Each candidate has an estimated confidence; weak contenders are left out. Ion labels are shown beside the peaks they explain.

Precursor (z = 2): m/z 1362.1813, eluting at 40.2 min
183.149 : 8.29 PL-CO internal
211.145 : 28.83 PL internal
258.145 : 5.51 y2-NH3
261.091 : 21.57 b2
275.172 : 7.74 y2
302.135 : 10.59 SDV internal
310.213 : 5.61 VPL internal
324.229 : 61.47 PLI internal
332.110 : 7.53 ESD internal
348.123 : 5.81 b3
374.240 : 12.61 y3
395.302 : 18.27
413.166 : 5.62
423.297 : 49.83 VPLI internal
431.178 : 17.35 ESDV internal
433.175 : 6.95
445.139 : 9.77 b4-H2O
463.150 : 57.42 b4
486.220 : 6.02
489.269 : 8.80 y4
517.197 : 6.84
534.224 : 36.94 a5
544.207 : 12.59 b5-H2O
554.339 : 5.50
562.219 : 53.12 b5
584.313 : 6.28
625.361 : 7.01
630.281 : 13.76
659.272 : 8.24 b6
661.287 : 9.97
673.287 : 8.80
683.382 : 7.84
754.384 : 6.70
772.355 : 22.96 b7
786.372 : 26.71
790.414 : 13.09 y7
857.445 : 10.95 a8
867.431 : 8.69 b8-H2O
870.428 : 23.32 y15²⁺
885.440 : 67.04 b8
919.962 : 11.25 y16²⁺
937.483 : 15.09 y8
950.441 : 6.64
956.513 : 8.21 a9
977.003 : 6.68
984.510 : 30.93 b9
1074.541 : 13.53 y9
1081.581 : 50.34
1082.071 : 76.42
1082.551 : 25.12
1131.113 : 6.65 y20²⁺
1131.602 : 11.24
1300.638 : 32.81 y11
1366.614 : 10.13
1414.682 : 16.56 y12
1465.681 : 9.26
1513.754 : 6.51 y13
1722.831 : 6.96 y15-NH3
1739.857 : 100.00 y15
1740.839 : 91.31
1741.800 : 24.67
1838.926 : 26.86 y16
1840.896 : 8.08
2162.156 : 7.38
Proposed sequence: MESDVPLIVPEVNPEHFGMLDVQK
Confidence in the match: 0.99
Mods: none; Formula: C121H191N29O38S2; Precursor mass error: +4.9 ppm; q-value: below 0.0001; Protein match: Aspartate-semialdehyde dehydrogenase (asd, Q6LXG0); Protein's organism: Methanococcus maripaludis

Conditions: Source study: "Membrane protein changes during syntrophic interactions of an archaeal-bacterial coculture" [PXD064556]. Species listed for the study: Nitratidesulfovibrio vulgaris str. Hildenborough and Methanococcus maripaludis S2. Conditions of this sample: treatment: monoculture; material: whole cells; medium: CCMA medium, anaerobic, 37 °C; time: stationary phase. The protease used was trypsin. Acquired on Orbitrap Exploris 480 with HCD.